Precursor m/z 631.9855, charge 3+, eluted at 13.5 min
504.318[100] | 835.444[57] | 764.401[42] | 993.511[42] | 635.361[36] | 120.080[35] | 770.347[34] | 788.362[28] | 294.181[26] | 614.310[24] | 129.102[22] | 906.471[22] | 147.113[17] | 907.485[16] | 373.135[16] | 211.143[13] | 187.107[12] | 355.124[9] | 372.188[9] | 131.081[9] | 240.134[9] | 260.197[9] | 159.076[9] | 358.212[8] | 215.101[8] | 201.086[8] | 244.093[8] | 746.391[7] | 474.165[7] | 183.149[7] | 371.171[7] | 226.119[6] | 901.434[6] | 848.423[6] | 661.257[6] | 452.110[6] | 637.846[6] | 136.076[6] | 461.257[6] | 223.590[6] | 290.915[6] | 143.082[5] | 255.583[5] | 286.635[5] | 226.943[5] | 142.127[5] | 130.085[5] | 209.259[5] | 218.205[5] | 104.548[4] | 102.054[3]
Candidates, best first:
1. EKNPDGFLSAAEMPLFK 0.99
Molecular formula: C86H132N20O26S; Error: +0.2 ppm; Explained intensity: 74%; Bonds covered: 10 of 16; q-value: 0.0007; Precursor neutral mass: 1892.935 Da
Marked peaks:
504.318[100] [y4] | 835.444[57] [y7] | 764.401[42] [y6] | 993.511[42] [y9] | 635.361[36] [y5] | 120.080[35] [immonium F] | 770.347[34] [b7-H2O] | 788.362[28] [b7] | 294.181[26] [y2] | 614.310[24] [unknown] | 129.102[22] [y1-H2O] | 906.471[22] [y8] | 147.113[17] [y1] | 907.485[16] [unknown] | 373.135[16] [unknown] | 211.143[13] [internal PL] | 187.107[12] [unknown] | 355.124[9] [unknown] | 372.188[9] [b3] | 131.081[9] [internal SA-CO] | 240.134[9] [b2-H2O] | 260.197[9] [unknown] | 159.076[9] [internal SA] | 358.212[8] [internal PLF] | 215.101[8] [unknown] | 201.086[8] [internal AE] | 244.093[8] [unknown] | 746.391[7] [y6-H2O] | 474.165[7] [unknown] | 183.149[7] [internal PL-CO] | 371.171[7] [unknown] | 226.119[6] [b4-H2O(2+)] | 901.434[6] [b8] | 848.423[6] [unknown] | 661.257[6] [unknown] | 452.110[6] [unknown] | 637.846[6] [unknown] | 136.076[6] [unknown] | 461.257[6] [unknown] | 223.590[6] [unknown] | 290.915[6] [unknown] | 143.082[5] [internal AA] | 255.583[5] [unknown] | 286.635[5] [unknown] | 226.943[5] [unknown] | 142.127[5] [unknown] | 130.085[5] [y1-NH3] | 209.259[5] [unknown] | 218.205[5] [unknown] | 104.548[4] [unknown] | 102.054[3] [a1]

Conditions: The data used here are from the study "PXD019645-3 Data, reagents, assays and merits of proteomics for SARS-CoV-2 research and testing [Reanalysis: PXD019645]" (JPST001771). Sample details: material: cells. Digested with trypsin. Acquisition was done on Orbitrap Fusion Lumos.